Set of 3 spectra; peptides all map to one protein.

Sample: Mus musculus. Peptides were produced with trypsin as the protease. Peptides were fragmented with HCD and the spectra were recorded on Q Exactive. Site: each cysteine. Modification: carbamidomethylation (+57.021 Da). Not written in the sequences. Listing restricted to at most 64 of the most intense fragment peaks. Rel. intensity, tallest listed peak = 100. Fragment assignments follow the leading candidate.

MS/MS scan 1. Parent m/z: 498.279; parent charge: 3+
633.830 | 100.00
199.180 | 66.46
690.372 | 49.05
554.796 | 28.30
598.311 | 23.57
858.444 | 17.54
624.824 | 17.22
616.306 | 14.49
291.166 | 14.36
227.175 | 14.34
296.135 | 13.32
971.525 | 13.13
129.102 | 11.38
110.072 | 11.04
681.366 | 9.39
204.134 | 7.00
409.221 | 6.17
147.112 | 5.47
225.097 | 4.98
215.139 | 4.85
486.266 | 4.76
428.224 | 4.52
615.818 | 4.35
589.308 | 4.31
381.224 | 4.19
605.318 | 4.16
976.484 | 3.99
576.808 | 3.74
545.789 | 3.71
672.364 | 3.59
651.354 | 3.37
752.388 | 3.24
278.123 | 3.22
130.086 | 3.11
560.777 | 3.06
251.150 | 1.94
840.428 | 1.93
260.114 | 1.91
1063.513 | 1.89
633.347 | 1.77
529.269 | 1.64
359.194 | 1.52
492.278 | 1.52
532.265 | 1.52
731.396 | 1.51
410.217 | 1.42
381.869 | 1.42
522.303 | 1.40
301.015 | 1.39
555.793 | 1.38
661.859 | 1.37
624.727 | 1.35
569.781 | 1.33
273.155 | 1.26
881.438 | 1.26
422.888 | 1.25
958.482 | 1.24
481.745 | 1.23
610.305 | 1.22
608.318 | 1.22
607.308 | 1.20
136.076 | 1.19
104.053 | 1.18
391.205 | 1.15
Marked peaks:
110.072 H immonium
129.102 y1-H2O
130.086 y1-NH3
147.112 y1
199.180 a2
204.134 y2
225.097 SH internal
227.175 b2
251.150 HL internal
273.155 y3-H2O
278.123 ASH-H2O internal
291.166 y3
296.135 ASH internal
409.221 LASH internal
410.217 y4-H2O
422.888 y11^3+
428.224 y4
486.266 y8^2+
492.278 parent-H2O^3+
522.303 b5
529.269 y5
545.789 y9-H2O^2+
554.796 y9^2+
589.308 y10-H2O^2+
598.311 y10^2+
616.306 y6
624.824 y11-H2O^2+
633.830 y11^2+
681.366 y12-H2O^2+
690.372 y12^2+
840.428 y7-H2O
858.444 y7
971.525 y8
Likeliest peptide: LLASHLK[GG]STHSGK (confidence 0.99)

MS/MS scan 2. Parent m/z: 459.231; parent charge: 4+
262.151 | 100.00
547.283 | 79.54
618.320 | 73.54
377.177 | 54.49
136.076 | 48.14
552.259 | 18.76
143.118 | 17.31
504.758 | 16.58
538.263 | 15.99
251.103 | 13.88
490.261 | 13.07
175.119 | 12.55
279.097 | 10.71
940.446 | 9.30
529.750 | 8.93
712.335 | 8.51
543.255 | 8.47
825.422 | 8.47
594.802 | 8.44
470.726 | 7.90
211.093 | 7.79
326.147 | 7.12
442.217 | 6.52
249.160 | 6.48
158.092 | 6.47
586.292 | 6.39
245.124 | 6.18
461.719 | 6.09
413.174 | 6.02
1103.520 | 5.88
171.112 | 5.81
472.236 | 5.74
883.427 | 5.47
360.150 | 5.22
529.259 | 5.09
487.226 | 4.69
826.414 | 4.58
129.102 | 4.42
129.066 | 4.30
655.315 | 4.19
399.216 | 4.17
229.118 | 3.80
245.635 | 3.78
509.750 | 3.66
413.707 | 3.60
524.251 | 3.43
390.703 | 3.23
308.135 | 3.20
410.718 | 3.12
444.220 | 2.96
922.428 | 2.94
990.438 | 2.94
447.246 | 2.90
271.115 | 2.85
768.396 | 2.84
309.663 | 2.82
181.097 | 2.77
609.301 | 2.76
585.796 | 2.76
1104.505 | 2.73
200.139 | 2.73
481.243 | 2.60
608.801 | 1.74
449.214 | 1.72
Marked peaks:
129.066 AG internal
136.076 Y immonium
143.118 GL-CO internal
158.092 y1-NH3
171.112 GL internal
175.119 y1
229.118 ID internal
245.124 y2-NH3
245.635 y4^2+
251.103 DY-CO internal
262.151 y2
279.097 DY internal
308.135 b3-H2O
309.663 y6^2+
326.147 b3
360.150 y3-NH3
377.177 y3
413.174 b4
461.719 b8-H2O^2+
470.726 b8^2+
490.261 y4
543.255 b9-H2O^2+
547.283 y5
552.259 b9^2+
608.801 b10^2+
618.320 y6
712.335 b6
825.422 b7
940.446 b8
1103.520 b9
Likeliest peptide: STHSGK[GG]IDYIAGLDSR (confidence 0.99)

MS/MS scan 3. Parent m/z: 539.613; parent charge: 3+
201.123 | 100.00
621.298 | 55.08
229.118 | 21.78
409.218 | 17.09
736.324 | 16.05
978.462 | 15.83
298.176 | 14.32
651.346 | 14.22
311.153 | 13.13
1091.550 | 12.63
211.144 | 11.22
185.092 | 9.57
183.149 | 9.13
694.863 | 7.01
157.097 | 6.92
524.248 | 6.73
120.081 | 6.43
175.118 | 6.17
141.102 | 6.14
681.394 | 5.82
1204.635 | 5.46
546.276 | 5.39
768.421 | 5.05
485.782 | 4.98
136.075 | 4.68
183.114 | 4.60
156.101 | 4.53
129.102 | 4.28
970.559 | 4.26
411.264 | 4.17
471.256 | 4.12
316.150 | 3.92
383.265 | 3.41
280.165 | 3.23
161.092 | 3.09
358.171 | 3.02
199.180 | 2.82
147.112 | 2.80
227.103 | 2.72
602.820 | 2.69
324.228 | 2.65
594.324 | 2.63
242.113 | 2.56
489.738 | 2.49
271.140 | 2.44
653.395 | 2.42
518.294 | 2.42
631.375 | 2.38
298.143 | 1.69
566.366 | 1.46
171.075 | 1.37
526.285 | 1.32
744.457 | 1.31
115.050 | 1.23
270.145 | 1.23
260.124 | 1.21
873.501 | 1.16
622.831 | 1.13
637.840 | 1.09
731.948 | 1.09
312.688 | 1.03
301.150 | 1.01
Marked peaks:
120.081 F immonium
157.097 SP-CO internal
175.118 y1
183.149 PL-CO internal
185.092 SP internal
201.123 a2
211.144 PL internal
229.118 b2
280.165 ISP-H2O internal
298.143 b3-H2O
298.176 ISP internal
311.153 y5^2+
316.150 b3
324.228 PLL internal
358.171 K[GG]D internal
409.218 y3
471.256 LK[GG]D internal
489.738 y7^2+
524.248 y4
526.285 b5
546.276 y8^2+
566.366 PLLK[GG] internal
602.820 y9^2+
621.298 y5
651.346 y10^2+
681.394 PLLK[GG]D internal
694.863 y11^2+
736.324 y6
978.462 y7
1091.550 y8
1204.635 y9
Likeliest peptide: DISPLLK[GG]DPDSFR (confidence 0.99)

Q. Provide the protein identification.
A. Adenine phosphoribosyltransferase (Aprt, P08030).

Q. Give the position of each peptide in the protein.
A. DISPLLKDPDSFR (28-40), LLASHLKSTHSGK (45-57), STHSGKIDYIAGLDSR (52-67).

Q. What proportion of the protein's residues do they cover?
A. 36 of 180 residues; coverage 20%.